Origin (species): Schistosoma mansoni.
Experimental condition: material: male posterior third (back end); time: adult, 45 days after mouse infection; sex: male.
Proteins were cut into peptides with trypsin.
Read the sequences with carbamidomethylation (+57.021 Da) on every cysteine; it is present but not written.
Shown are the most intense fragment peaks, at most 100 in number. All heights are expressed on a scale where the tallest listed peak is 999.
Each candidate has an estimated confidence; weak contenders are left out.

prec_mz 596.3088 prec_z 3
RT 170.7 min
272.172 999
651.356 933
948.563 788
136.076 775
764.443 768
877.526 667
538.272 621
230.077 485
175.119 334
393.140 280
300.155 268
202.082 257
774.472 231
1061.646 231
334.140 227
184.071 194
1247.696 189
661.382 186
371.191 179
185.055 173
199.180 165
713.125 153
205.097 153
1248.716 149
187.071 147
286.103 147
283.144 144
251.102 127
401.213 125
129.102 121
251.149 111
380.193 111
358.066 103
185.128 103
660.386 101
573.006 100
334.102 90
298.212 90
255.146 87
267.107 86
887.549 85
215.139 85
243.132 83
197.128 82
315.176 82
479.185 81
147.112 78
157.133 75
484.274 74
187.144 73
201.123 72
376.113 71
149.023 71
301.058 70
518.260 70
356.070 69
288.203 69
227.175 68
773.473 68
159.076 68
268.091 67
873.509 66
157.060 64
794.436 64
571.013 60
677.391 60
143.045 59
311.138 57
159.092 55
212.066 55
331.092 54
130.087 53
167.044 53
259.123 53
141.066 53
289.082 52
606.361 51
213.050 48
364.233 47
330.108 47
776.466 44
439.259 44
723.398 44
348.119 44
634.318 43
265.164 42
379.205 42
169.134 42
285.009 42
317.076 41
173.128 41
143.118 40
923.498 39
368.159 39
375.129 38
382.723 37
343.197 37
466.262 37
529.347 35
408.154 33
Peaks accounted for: 136.076 Imm-Y | 157.133 internal-LA-CO | 159.076 internal-GE-CO | 175.119 y1 | 185.128 internal-LA | 187.071 internal-GE | 199.180 internal-LI-CO | 202.082 a2 | 205.097 internal-FG | 212.066 b2-H2O | 213.050 b2-NH3 | 215.139 internal-EL-CO | 227.175 internal-LI | 230.077 b2 | 243.132 internal-EL | 251.149 internal-LH | 255.146 y2-NH3 | 267.107 internal-HE | 272.172 y2 | 283.144 internal-YF-CO | 298.212 internal-LAL | 300.155 internal-GEL | 311.138 internal-YF | 334.140 internal-FGE | 364.233 internal-ILH | 368.159 internal-YFG | 371.191 internal-GELA | 375.129 b3-H2O | 376.113 b3-NH3 | 380.193 internal-LHE | 382.723 y6^2 | 393.140 b3 | 401.213 y3 | 538.272 y4 | 651.356 y5 | 764.443 y6 | 877.526 y7 | 948.563 y8 | 1061.646 y9
Peptide: NDYFGELALILHEPR
Certainty: 99%
Lower-ranked matches: none
Modified residues: none
Molecular formula: C82H123N21O24
Calculated monoisotopic mass: 1785.9050 Da
Matched intensity: 68%
Observed mass: 1785.905 Da